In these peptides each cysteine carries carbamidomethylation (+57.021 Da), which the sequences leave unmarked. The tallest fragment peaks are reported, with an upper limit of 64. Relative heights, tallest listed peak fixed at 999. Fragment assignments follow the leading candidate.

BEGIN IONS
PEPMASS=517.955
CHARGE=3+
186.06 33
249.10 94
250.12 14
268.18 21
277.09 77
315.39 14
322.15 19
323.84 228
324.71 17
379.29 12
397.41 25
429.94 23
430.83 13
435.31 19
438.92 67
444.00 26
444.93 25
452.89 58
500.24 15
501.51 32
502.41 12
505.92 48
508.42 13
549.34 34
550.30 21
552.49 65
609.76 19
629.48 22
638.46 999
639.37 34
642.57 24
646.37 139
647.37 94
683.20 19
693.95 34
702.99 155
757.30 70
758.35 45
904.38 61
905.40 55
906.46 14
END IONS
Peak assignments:
268.18  y(2) +LK[Label:13C(6)15N(2)]
397.41  y(3) +E
552.49  y(9) 2+
638.46  y(11) 2+ +GD
702.99  y(12) 2+ +E
277.09  b(2) +FE
438.92  b(8) 2+
629.48  y(11)-H2O 2+
693.95  y(12)-H2O 2+
429.94  b(8)-H2O 2+
249.10  a(2)
Best candidate: FEGDTLVNR[Label:13C(6)15N(4)]IELK[Label:13C(6)15N(2)] (99%)
Mods: a heavy SILAC label on R9 and a heavy SILAC label on K13
Elemental formula: C56[13C]12H112N12[15N]6O22
Calculated mass: 1550.8423 Da
Intensity explained: 56%
Backbone bonds with an ion: 6 of 12
Protein: Green fluorescent protein (GFP, P42212)
Observed mass: 1550.843 Da
Order not fixed by the main ion series: G3-D4, T5-N8, R9-I10, L12-K13

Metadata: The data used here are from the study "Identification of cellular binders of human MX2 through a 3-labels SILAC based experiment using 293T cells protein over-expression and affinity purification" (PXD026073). The biological source of the sample is Homo sapiens. The sample: strain: 293T; material: cell lysate; extract: streptavidin affinity purification. Proteins were proteolysed with trypsin. Instrument | LTQ Orbitrap Velos. The fragment scans are low resolution (about ±0.5 m/z).